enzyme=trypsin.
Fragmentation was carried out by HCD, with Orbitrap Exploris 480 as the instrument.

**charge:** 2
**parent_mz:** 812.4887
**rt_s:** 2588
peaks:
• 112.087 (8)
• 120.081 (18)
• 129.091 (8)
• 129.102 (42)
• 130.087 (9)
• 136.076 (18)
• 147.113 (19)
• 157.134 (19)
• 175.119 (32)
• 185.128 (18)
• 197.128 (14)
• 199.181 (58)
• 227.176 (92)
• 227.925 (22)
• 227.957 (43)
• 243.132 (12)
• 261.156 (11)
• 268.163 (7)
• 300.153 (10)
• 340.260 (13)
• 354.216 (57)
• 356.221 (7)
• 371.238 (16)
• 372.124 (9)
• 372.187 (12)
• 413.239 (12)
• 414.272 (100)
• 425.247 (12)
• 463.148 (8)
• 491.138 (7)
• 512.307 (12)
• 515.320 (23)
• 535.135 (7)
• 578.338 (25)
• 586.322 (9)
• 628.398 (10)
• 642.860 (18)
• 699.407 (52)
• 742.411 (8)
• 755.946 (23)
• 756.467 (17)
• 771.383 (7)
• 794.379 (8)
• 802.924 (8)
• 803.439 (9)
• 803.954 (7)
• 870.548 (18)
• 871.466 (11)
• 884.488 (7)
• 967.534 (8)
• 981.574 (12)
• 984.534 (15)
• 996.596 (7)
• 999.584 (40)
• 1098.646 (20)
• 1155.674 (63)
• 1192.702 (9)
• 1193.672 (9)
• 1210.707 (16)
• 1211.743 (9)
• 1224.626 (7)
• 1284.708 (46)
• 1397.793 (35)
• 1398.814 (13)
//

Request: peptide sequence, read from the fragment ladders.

With m/z 812.4887 and charge 2+, the precursor has a neutral mass of 1622.963 Da.

y ions: C-terminus first, starting mass water plus a proton (19.018):
y1 147.113: +128.095 = K
y 414.272: +267.159 = a gap, not read here
y 515.320: +101.048 = T
y 628.398: +113.078 = L/I
y 870.548: +242.150 = a mass that would fit K + N
y 999.584: +129.036 = E
y 1098.646: +99.062 = V
y 1155.674: +57.028 = G
y 1284.708: +129.034 = E
y 1397.793: +113.085 = L/I
Taking the last y ion from MH+ leaves 226.18 = maybe L/I + L/I

b series (read from the N-terminus; start 1.007, a proton):
b2 227.176: +226.169 = maybe L/I + L/I
b3 340.260: +113.084 = L/I
b 1210.707: +870.447 = a gap, not read here

Result: <226.169>LEGVE<242.150>LT<267.159>K, incomplete where a mass is shown. L is written for L/I.

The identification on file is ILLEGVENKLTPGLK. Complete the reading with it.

- IL: calculated 226.168, observed 226.169
- NK: calculated 242.138, observed 242.150
- PGL: calculated 267.158, observed 267.159
The whole peptide comes to 1622.961 Da, against 1622.963 measured.

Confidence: 0.99
Fragment ions:
129.102 y_1-H2O
130.087 y_1-NH3
147.113 y_1
199.181 a_2
227.176 b_2
243.132 internal LE
300.153 internal LEG
340.260 b_3
356.221 internal LLE
372.187 internal ENK
413.239 internal LLEG
414.272 y_4
515.320 y_5
578.338 y_11++
628.398 y_6
642.860 y_12++
699.407 y_13++
755.946 y_14++
870.548 y_8
981.574 y_9-H2O
999.584 y_9
1098.646 y_10
1155.674 y_11
1192.702 b_11-H2O
1193.672 b_11-NH3
1210.707 b_11
1284.708 y_12
1397.793 y_13